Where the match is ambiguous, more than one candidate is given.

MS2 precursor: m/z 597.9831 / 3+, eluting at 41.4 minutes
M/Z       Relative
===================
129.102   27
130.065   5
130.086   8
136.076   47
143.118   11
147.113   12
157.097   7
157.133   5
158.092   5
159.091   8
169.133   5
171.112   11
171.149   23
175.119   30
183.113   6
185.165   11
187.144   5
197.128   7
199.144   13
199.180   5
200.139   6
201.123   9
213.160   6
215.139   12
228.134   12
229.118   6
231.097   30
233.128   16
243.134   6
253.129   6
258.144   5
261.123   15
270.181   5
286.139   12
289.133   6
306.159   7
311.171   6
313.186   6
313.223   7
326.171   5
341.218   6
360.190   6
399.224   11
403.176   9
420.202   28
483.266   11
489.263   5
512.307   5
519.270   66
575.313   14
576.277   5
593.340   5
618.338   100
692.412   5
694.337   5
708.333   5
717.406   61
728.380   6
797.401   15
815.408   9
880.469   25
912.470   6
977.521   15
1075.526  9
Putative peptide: IGVELTDSPYVVVNMR, probability 0.99
Error: +2.1 ppm
Bond coverage: 13 of 15
Protein: Phosphoenolpyruvate carboxykinase [GTP] (pckG, A3DJE3)
Species: Acetivibrio thermocellus
Stretches of unproven order: I1-G2, T6-D7
Ion assignments: {"129.102": "int GV-CO", "136.076": "Y immonium", "143.118": "a2", "157.097": "int GV", "158.092": "y1-NH3", "171.112": "b2", "171.149": "int VV-CO", "175.119": "y1", "187.144": "int LT-CO", "197.128": "int LT-H2O", "199.144": "int VV", "201.123": "int VE-CO", "215.139": "int LT", "229.118": "int VE", "233.128": "int PY-CO", "243.134": "int EL", "261.123": "int PY", "270.181": "b3", "286.139": "int GVE", "289.133": "y2-NH3", "306.159": "y2", "313.186": "int VVN", "360.190": "int PYV", "399.224": "b4", "403.176": "y3-NH3", "420.202": "y3", "489.263": "y8++", "512.307": "b5", "519.270": "y4", "618.338": "y5", "717.406": "y6", "728.380": "b7", "797.401": "b8-H2O", "815.408": "b8", "880.469": "y7", "912.470": "b9", "977.521": "y8", "1075.526": "b10"}

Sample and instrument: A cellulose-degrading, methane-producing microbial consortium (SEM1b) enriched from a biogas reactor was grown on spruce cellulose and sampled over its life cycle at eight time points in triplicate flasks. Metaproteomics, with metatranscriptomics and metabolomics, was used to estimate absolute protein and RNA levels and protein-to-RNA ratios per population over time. Sample details: organism: SEM1b microbial consortium (Ruminiclostridium thermocellum, Coprothermobacter proteolyticus, Methanothermobacter thermautotrophicus and others); material: cells from culture; medium: spruce cellulose medium; time: 13 h. Cleavage enzyme: trypsin. Peptides were fragmented with HCD and the spectra were recorded on Q Exactive.